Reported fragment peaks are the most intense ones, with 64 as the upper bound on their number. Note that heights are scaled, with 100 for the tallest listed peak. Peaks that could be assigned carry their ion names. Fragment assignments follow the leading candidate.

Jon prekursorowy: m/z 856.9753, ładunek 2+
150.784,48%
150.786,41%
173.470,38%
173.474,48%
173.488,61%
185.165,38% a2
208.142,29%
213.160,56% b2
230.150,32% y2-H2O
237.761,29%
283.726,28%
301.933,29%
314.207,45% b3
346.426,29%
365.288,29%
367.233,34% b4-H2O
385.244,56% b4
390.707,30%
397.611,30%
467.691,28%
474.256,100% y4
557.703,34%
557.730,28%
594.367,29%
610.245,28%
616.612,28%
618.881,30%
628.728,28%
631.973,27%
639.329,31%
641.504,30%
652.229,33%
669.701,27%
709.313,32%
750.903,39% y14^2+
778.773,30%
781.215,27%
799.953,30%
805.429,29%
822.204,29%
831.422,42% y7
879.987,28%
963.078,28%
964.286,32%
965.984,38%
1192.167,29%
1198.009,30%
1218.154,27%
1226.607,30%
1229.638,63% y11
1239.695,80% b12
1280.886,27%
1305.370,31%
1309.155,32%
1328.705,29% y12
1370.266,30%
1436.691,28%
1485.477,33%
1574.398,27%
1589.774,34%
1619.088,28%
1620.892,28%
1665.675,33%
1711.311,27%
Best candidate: LVTAVGEVINKDPETK
ID confidence: probable
Competing matches: none found
Molecular formula: C75H129N19O26
Precursor error: +0.3 ppm
Bond coverage: 6 of 15
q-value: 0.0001
From protein: Alpha-1,4 glucan phosphorylase (PHOA, Q2VA40)
Residues: 662-677
Organism: Chlamydomonas reinhardtii
Precursor neutral mass: 1711.936 Da

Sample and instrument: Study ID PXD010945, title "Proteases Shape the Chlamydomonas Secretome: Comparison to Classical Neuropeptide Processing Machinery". Taxon: Chlamydomonas reinhardtii. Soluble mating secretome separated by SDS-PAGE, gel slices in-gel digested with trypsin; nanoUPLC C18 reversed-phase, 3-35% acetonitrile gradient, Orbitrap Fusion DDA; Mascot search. Digestion: trypsin. Analysis was carried out on Orbitrap Fusion.